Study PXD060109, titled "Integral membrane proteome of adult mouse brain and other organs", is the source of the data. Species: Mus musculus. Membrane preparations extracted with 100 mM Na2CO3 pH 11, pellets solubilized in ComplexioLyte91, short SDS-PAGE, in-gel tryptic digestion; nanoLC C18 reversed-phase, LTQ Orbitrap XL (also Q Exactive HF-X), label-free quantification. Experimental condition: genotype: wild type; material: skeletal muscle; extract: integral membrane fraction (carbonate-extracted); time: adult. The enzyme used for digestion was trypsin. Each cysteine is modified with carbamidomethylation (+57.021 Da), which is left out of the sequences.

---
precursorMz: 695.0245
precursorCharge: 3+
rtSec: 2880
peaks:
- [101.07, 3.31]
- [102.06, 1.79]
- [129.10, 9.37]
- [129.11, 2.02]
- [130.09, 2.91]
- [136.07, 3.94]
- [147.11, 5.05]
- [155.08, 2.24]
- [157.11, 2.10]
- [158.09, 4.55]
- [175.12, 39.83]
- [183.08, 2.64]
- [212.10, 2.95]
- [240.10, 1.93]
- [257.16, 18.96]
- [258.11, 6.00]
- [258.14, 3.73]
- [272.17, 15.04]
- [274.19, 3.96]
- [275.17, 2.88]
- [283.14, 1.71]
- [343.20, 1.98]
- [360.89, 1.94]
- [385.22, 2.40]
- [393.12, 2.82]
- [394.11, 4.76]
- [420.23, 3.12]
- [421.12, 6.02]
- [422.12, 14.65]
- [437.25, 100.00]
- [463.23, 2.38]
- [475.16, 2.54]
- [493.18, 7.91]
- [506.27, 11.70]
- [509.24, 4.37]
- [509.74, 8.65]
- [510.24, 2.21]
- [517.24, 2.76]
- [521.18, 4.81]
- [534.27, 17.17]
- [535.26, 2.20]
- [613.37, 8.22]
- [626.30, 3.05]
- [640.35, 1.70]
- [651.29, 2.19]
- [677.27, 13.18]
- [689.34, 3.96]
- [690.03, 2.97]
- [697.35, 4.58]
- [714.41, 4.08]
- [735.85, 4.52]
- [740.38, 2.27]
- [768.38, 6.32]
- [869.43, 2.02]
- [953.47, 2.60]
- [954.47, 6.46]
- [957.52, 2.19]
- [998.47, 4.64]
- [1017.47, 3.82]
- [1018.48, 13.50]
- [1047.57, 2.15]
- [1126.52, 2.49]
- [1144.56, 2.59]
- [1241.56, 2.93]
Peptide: IRD(-h2o)QMAATEQDKTPLQQK (35%) or anything else (65%)
Precursor neutral mass: 2082.052 Da
Explained peaks:
- 101.07: imm(Q)
- 102.06: imm(E)
- 129.10: y1-H2O
- 129.11: imm(R)
- 130.09: y1-NH3
- 147.11: y1
- 257.16: y2-H2O
- 258.14: y2-NH3
- 275.17: y2
- 385.22: y3-H2O
- 613.37: y5
- 626.30: b5
- 689.34: prec-NH3³⁺
- 697.35: b6
- 714.41: y6
- 735.85: b13²⁺
- 740.38: a7
- 768.38: b7
- 869.43: b8
- 957.52: y8
- 998.47: b9
- 1126.52: b10
- 1241.56: b11